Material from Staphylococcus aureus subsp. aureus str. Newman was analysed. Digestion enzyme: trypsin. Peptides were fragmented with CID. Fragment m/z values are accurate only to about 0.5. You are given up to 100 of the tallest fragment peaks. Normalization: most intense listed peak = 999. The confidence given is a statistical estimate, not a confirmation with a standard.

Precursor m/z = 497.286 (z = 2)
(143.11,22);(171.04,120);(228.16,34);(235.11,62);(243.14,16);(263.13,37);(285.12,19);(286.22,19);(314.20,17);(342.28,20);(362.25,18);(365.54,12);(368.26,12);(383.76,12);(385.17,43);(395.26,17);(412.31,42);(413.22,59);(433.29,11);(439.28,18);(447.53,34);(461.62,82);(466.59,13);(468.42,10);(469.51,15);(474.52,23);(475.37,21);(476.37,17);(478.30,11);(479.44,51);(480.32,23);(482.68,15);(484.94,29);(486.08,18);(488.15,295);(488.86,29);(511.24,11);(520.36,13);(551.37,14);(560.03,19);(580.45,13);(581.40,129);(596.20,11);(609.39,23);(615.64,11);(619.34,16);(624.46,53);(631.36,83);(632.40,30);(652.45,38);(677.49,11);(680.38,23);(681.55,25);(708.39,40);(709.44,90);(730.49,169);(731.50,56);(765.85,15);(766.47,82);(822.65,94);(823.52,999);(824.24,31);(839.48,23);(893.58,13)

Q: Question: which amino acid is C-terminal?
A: K, lysine.

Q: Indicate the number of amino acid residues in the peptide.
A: It has 11 residues.

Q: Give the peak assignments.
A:
143.11 → a2
171.04 → b2
228.16 → b3
385.17 → y3
412.31 → y9^2+
413.22 → b6
461.62 → y10^2+
488.15 → precursor-18^2+
581.40 → y5
609.39 → b8
652.45 → y6
680.38 → a9
708.39 → b9
709.44 → y7
766.47 → y8
823.52 → y9
839.48 → b10

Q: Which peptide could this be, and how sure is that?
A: AVGGGAPVVMK[Label:13C(6)15N(2)]
Conf.: 99%
Other contenders: none found

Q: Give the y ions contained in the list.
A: y3, y5, y6, y7, y8, y9 and y10.

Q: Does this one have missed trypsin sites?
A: Zero missed sites.

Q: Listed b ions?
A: b2, b3, b6, b8, b9 and b10.

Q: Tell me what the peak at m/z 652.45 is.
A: mz=652.45; ion=y6; description=the last 6 residues (APVVMK), charge 1+